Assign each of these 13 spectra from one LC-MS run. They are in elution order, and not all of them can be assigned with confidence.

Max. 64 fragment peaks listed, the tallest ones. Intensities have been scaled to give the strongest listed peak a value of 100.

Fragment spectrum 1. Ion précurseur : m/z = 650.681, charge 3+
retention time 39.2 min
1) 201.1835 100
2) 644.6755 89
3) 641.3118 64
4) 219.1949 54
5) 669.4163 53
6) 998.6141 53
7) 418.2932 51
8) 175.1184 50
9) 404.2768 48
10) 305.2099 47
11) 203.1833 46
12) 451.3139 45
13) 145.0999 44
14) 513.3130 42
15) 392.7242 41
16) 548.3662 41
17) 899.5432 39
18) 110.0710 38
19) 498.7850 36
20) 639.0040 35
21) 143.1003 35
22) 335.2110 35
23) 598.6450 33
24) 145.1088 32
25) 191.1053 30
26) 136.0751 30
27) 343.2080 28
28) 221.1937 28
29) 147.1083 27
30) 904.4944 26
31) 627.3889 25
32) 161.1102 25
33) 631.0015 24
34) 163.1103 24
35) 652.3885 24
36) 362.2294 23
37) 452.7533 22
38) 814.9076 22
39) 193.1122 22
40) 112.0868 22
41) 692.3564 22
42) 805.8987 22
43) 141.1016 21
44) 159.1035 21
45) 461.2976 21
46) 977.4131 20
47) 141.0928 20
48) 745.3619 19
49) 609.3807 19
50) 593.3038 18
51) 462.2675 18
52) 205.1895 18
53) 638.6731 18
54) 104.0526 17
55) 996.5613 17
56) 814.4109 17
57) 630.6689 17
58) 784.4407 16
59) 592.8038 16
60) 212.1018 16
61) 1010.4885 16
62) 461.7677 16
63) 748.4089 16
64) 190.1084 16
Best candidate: [+304.2054]-TVGAC[+45.9877]LDRN[+0.9840]GLRPAR - 45%
Interpreted peaks:
175.12 y(1)+
343.21 y(3)+
669.42 y(6)+
335.21 y(6)++
784.44 y(7)+
392.72 y(7)++
1010.49 b(7)+
641.31 b(9)++
652.39 y(6)-NH3+
644.68 p-H2O+++
112.09 Imm-R-NH3
305.21 intact tag

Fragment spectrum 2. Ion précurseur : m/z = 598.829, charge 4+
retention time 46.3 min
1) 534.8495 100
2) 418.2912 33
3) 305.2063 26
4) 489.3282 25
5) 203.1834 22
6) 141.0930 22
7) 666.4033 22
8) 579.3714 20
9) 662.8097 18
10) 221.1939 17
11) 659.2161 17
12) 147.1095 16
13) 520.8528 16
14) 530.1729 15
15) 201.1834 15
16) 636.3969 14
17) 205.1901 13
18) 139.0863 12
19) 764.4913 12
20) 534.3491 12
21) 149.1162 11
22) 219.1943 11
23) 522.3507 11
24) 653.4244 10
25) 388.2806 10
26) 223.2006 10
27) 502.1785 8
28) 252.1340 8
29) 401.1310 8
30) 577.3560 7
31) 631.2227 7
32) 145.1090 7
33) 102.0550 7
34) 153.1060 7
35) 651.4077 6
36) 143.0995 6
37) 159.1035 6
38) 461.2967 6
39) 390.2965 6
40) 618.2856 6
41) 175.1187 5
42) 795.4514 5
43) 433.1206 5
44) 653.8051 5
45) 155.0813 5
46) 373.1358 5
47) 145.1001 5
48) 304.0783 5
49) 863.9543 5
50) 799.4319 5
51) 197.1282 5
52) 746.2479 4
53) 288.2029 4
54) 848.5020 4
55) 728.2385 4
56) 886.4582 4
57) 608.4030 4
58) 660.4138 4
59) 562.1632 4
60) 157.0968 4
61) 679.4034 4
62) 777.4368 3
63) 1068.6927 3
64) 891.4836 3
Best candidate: [+304.2054]-IAFK[+304.2054]PPGC[+45.9877]EESGK[+304.2054]A - 90%
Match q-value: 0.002
Interpreted peaks:
522.35 y(2)+
579.37 y(3)+
666.40 y(4)+
795.45 y(5)+
662.81 y(10)++
418.29 b(1)+
489.33 b(2)+
636.40 b(3)+
1068.69 b(4)+
534.85 b(4)++
660.41 b(7)++
799.43 b(9)++
863.95 b(10)++
777.44 y(5)-H2O+
653.81 y(10)-H2O++
651.41 b(7)-H2O++
390.30 a(1)+
608.40 a(3)+
155.08 int PG
252.13 int PPG
304.08 int PGC[+45.9877]
401.13 int PPGC[+45.9877]
433.12 int PGC[+45.9877]E
530.17 int PPGC[+45.9877]E
562.16 int PGC[+45.9877]EE
577.36 int SGK[+304.2054]
102.06 Imm-E

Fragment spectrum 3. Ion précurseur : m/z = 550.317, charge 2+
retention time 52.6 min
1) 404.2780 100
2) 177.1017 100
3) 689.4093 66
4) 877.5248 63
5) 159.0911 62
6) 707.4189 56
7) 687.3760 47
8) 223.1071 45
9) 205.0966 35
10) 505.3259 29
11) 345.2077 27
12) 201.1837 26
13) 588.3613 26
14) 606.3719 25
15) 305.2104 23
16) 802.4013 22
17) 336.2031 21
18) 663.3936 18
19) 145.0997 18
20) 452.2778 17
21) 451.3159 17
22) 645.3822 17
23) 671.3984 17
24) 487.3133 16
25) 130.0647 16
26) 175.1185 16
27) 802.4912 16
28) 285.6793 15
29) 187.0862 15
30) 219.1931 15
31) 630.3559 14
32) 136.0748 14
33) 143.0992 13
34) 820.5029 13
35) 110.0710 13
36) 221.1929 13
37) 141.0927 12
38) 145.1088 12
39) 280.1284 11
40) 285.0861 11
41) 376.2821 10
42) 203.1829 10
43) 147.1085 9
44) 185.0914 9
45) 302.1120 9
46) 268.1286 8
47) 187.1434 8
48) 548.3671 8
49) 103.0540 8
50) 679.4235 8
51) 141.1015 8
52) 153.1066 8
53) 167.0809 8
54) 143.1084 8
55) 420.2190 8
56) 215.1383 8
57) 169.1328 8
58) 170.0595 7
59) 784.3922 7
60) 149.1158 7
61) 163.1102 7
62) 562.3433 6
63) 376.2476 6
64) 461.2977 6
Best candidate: [+304.2054]-VTTTIGFG - 99%
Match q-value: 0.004
Interpreted peaks:
223.11 y(2)+
280.13 y(3)+
404.28 b(1)+
505.33 b(2)+
606.37 b(3)+
707.42 b(4)+
820.50 b(5)+
877.52 b(6)+
205.10 y(2)-H2O+
487.31 b(2)-H2O+
588.36 b(3)-H2O+
689.41 b(4)-H2O+
802.49 b(5)-H2O+
376.28 a(1)+
679.42 a(4)+
305.21 intact tag

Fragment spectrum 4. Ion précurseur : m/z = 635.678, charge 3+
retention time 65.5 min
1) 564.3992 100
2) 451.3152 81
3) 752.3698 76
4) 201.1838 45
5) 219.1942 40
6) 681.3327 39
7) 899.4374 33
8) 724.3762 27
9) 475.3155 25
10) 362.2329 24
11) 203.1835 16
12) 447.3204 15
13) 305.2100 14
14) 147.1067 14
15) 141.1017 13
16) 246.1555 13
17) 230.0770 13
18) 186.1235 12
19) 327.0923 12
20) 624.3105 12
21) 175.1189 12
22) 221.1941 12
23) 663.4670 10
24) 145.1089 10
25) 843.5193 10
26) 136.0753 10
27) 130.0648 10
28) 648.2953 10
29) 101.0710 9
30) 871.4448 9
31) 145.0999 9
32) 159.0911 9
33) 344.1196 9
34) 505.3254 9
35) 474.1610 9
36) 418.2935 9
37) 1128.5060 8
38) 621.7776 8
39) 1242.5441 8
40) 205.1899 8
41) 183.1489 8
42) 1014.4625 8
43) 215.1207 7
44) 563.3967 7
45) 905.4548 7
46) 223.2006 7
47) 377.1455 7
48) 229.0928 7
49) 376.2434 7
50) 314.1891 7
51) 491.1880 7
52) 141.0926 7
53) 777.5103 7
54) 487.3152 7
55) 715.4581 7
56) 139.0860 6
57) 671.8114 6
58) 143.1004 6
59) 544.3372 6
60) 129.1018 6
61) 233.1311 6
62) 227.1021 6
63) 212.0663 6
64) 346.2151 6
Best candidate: [+304.2054]-GLC[+45.9877]GAFN[+0.9840]NNVLK[+304.2054] - 90%; [+304.2054]-GLC[+45.9877]GAFNN[+0.9840]NVLK[+304.2054] - 10%
Localization is not certain.
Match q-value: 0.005
Interpreted peaks (best match):
451.32 y(1)+
564.40 y(2)+
663.47 y(3)+
777.51 y(4)+
362.23 b(1)+
475.32 b(2)+
624.31 b(3)+
681.33 b(4)+
752.37 b(5)+
899.44 b(6)+
1014.46 b(7)+
1128.51 b(8)+
1242.54 b(9)+
447.32 a(2)+
724.38 a(5)+
871.44 a(6)+
229.09 int NN
230.08 int N[+0.9840]N
344.12 int N[+0.9840]NN
377.15 int FN[+0.9840]N
491.19 int FN[+0.9840]NN
305.21 intact tag

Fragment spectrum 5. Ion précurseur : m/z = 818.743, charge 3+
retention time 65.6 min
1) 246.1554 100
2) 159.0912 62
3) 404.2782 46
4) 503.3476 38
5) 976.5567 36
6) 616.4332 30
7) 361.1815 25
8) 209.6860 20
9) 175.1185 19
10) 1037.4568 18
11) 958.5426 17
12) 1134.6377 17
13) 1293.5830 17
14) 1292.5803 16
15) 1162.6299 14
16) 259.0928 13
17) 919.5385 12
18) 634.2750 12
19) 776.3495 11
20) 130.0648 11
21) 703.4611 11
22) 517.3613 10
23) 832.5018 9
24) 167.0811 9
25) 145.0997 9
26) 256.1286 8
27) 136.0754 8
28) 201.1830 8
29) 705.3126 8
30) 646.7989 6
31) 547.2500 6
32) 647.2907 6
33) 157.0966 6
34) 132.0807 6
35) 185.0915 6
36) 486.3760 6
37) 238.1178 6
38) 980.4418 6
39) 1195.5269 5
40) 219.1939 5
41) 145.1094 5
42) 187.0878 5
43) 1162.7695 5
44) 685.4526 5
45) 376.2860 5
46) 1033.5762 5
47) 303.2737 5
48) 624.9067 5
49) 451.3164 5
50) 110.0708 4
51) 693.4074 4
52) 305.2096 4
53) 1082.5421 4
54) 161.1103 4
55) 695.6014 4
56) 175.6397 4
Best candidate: [+304.2054]-VVISESGWPSAGGFAASADN[+0.9840]AR - 99%
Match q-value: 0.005
Interpreted peaks:
175.12 y(1)+
246.16 y(2)+
361.18 y(3)+
547.25 y(5)+
634.28 y(6)+
705.31 y(7)+
776.35 y(8)+
980.44 y(10)+
1037.46 y(11)+
1195.53 y(13)+
1292.58 y(14)+
646.80 y(14)++
404.28 b(1)+
503.35 b(2)+
616.43 b(3)+
703.46 b(4)+
832.50 b(5)+
919.54 b(6)+
976.56 b(7)+
1162.63 b(8)+
685.45 b(4)-H2O+
958.54 b(7)-H2O+
376.29 a(1)+
1134.64 a(8)+
157.10 int PS-CO
167.08 int PS-H2O
185.09 int PS
238.12 int PSA-H2O
256.13 int PSA
159.09 Imm-W
305.21 intact tag
1293.58 y(14)+ M+1

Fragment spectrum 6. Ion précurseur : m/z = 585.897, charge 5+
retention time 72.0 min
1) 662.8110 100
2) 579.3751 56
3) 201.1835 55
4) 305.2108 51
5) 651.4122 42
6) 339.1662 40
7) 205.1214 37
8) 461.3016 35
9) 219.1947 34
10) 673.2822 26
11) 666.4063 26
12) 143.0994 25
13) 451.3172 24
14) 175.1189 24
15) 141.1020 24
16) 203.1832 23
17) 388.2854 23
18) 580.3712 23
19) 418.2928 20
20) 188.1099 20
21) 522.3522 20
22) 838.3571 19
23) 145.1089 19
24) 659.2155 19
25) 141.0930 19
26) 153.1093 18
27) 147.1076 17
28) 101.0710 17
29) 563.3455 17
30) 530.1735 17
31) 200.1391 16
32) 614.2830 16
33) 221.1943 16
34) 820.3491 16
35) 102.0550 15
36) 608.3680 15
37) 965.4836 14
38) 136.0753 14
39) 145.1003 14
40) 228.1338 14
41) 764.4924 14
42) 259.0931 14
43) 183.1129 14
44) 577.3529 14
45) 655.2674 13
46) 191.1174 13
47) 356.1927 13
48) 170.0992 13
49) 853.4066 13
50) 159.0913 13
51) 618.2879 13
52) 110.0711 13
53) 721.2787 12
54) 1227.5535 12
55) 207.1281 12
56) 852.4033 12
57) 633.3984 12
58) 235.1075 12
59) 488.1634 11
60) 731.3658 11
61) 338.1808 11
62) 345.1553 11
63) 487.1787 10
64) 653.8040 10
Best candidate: QVQC[+45.9877]VSFIAFK[+304.2054]PPGC[+45.9877]EESGK[+304.2054]A - 90%
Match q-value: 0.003
Interpreted peaks:
522.35 y(2)+
579.38 y(3)+
666.41 y(4)+
1227.55 y(9)+
614.28 y(9)++
662.81 y(10)++
228.13 b(2)+
356.19 b(3)+
838.36 b(7)+
653.80 y(10)-H2O++
338.18 b(3)-H2O+
339.17 b(3)-NH3+
487.18 b(4)-H2O+
488.16 b(4)-NH3+
673.28 b(6)-H2O+
820.35 b(7)-H2O+
101.07 a(1)+
200.14 a(2)+
530.17 int PPGC[+45.9877]E
651.41 int AFK[+304.2054]
659.22 int PPGC[+45.9877]EE
764.49 int IAFK[+304.2054]
102.06 Imm-E
305.21 intact tag

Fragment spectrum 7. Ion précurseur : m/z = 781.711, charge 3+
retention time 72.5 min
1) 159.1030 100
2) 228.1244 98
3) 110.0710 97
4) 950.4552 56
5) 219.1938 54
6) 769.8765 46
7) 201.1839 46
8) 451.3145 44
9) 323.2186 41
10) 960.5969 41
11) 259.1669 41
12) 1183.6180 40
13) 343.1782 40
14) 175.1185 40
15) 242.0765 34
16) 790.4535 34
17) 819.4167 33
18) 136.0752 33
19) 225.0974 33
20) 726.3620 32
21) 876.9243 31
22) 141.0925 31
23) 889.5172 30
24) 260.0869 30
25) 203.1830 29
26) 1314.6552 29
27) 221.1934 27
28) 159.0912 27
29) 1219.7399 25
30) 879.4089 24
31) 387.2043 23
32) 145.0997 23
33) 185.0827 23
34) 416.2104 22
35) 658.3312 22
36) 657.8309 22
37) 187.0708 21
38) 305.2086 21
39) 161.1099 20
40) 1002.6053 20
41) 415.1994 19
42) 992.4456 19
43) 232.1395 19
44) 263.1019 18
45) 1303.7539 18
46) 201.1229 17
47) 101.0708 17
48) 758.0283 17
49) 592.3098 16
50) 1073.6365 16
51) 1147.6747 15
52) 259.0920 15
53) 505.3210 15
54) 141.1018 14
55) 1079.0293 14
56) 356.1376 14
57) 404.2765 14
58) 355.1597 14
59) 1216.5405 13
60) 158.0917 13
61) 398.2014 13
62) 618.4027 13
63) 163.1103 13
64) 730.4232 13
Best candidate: no confident match

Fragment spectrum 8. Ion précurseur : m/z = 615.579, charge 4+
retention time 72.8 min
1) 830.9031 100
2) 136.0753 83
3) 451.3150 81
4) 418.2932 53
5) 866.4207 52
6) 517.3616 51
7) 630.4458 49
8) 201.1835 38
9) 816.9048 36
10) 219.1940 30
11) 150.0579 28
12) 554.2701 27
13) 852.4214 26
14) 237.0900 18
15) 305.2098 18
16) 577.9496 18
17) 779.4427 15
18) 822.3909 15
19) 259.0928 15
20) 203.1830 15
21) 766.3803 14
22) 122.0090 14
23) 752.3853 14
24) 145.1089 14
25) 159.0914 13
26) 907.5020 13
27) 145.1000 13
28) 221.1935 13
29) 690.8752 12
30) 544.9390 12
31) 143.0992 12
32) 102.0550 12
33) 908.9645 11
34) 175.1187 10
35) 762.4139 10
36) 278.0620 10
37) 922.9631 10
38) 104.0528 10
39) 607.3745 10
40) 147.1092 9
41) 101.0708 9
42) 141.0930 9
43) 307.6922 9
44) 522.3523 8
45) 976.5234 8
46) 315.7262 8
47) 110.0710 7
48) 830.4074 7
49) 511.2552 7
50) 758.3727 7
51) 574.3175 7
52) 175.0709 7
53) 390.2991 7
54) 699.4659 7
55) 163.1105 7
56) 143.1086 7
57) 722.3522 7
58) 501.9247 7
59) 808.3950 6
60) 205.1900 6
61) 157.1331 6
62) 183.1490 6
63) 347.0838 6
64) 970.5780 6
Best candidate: [+304.2054]-WRDRFVFC[+45.9877]AEAIYK[+304.2054] at M+1 - 55%
Interpreted peaks:
451.32 y(1)+
307.69 y(2)++
762.41 b(3)+
766.38 b(9)++
511.26 b(9)+++
830.90 b(10)++
554.27 b(10)+++
866.42 b(11)++
577.95 b(11)+++
922.96 b(12)++
574.32 b(6)-NH3++
722.35 b(8)-NH3++
822.39 b(10)-NH3++
102.06 Imm-E
136.08 Imm-Y
159.09 Imm-W
305.21 intact tag

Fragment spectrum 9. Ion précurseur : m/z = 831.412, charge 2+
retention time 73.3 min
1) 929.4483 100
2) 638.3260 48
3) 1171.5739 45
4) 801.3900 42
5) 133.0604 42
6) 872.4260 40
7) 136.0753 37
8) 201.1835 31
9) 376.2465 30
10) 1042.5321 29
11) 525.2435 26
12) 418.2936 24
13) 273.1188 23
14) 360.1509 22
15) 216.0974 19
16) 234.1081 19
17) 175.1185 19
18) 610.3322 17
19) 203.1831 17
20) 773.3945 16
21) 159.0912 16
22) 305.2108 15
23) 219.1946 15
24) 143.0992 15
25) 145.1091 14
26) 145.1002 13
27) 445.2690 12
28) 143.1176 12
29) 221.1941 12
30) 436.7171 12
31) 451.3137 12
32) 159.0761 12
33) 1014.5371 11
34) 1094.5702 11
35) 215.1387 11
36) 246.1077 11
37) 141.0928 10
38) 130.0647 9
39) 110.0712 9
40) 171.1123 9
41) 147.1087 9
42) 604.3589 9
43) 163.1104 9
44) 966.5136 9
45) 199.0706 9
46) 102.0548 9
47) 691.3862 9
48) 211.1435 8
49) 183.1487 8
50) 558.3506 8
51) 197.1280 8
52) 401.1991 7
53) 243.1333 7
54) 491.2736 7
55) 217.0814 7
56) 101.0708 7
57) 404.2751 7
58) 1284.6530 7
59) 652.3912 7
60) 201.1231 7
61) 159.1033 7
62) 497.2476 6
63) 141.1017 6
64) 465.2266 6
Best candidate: [+304.2054]-AC[+45.9877]LYAGIEISGTN - 99%
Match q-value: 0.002
Interpreted peaks:
133.06 y(1)+
234.11 y(2)+
376.25 b(1)+
525.24 b(2)+
638.33 b(3)+
801.39 b(4)+
872.43 b(5)+
929.45 b(6)+
1042.53 b(7)+
1171.57 b(8)+
1284.65 b(9)+
216.10 y(2)-H2O+
217.08 y(2)-NH3+
273.12 y(3)-H2O+
360.15 y(4)-H2O+
497.25 a(2)+
610.33 a(3)+
773.39 a(4)+
1014.54 a(7)+
143.12 int GI-CO
159.08 int GT
171.11 int GI
201.12 int IS
215.14 int IE-CO
243.13 int IE
246.11 int SGT
102.05 Imm-E
136.08 Imm-Y
305.21 intact tag

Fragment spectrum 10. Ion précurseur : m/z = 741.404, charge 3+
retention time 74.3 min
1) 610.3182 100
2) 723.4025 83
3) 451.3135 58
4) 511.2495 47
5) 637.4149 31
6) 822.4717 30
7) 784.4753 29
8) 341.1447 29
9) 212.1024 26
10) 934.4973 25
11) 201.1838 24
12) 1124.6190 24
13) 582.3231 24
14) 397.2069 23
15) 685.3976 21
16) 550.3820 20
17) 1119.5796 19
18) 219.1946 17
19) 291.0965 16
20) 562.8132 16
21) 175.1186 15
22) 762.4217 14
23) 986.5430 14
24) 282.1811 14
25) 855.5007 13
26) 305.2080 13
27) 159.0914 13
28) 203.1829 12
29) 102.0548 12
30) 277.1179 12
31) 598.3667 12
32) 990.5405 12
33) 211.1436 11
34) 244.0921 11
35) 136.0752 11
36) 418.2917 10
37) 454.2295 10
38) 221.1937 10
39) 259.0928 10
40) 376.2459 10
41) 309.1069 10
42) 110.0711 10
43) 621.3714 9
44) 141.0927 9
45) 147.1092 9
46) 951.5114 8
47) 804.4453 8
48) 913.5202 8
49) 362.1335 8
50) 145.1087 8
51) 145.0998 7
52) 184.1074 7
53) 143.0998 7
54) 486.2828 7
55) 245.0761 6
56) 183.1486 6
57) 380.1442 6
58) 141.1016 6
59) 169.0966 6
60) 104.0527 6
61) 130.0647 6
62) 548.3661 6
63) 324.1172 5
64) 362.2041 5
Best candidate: [+304.2054]-AASLDLDEVM[+15.9949]AVSPVGLGR at M+2 - 90%
Interpreted peaks:
175.12 y(1)+
598.37 y(6)+
685.40 y(7)+
784.48 y(8)+
855.50 y(9)+
376.25 b(1)+
762.42 b(5)+
990.54 b(7)+
1119.58 b(8)+
102.05 Imm-E
104.05 Imm-M

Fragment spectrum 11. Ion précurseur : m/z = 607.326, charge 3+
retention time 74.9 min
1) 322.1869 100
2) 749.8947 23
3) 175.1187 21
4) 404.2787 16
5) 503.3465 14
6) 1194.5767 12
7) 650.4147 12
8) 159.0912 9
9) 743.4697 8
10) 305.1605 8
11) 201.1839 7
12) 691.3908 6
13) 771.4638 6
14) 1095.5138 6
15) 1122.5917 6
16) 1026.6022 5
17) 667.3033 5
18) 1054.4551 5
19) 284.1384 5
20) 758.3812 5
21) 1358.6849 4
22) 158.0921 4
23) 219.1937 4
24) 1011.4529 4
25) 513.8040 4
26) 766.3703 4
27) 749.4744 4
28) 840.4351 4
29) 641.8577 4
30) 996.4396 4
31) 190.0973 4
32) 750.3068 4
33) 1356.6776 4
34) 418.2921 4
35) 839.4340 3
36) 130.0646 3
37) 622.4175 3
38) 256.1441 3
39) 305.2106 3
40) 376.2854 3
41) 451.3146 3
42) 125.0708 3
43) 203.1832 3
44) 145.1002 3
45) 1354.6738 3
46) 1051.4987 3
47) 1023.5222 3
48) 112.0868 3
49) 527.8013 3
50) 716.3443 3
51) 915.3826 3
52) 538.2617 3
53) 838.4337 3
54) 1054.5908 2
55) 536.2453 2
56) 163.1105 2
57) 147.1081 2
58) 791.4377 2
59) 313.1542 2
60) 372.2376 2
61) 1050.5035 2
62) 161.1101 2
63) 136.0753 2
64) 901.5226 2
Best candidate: no reliable match

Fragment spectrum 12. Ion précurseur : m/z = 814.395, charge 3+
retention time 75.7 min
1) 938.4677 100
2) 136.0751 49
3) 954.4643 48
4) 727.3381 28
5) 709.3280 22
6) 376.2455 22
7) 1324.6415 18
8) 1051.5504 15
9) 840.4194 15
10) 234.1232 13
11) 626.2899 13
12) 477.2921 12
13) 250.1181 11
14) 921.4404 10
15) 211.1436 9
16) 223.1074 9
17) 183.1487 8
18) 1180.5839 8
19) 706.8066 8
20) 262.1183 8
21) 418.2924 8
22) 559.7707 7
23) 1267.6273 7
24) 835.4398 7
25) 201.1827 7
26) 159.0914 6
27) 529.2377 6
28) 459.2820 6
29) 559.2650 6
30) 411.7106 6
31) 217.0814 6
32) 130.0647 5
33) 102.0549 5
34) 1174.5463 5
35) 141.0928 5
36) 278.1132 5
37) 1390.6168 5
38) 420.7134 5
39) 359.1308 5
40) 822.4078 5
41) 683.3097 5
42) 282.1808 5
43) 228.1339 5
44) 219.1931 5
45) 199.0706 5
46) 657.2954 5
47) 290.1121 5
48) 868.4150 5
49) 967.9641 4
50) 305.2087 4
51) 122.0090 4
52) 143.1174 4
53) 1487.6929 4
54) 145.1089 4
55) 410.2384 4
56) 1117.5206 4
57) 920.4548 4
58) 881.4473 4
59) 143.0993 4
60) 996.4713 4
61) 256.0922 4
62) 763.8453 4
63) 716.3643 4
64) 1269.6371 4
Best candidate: unknown

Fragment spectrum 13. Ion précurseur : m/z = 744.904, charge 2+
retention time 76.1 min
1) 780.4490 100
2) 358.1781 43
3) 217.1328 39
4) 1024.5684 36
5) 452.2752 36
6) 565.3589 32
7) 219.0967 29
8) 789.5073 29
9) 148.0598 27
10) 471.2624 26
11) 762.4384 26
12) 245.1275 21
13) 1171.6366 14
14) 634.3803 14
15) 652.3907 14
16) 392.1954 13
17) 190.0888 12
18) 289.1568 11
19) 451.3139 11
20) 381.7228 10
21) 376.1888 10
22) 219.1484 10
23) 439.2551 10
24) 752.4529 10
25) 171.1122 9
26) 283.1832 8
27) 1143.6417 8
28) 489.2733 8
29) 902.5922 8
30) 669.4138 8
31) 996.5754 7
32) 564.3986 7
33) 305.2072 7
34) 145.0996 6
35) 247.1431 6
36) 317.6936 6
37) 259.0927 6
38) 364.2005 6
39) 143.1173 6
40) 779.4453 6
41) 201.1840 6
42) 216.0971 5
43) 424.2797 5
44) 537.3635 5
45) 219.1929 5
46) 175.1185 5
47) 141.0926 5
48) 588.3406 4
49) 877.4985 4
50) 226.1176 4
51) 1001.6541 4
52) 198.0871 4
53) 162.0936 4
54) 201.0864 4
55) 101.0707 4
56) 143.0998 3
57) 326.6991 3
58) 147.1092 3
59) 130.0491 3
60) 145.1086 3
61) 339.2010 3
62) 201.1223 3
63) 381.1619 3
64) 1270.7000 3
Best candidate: [+304.2054]-FLSQPFFVAE - 99%
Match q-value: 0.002
Interpreted peaks:
148.06 y(1)+
219.10 y(2)+
452.28 b(1)+
565.36 b(2)+
652.39 b(3)+
780.45 b(4)+
877.50 b(5)+
1024.57 b(6)+
1171.64 b(7)+
1270.70 b(8)+
130.05 y(1)-H2O+
201.09 y(2)-H2O+
634.38 b(3)-H2O+
762.44 b(4)-H2O+
424.28 a(1)+
537.36 a(2)+
752.45 a(4)+
996.58 a(6)+
1143.64 a(7)+
143.12 int VA-CO
171.11 int VA
198.09 int SQ-H2O
201.12 int LS
216.10 int SQ
217.13 int PF-CO
219.15 int FV-CO
226.12 int QP
245.13 int PF
247.14 int FV
392.20 int PFF
101.07 Imm-Q
305.21 intact tag

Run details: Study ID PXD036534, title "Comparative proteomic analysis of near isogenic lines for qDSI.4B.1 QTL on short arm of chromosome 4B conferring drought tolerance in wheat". Source species: Triticum aestivum. Recorded for this sample: strain: near-isogenic line pair qDSI.4B.1-8; material: flag leaf; time: 7 days after anthesis; fraction: 8. The digesting enzyme was trypsin. Instrument used: Q Exactive HF.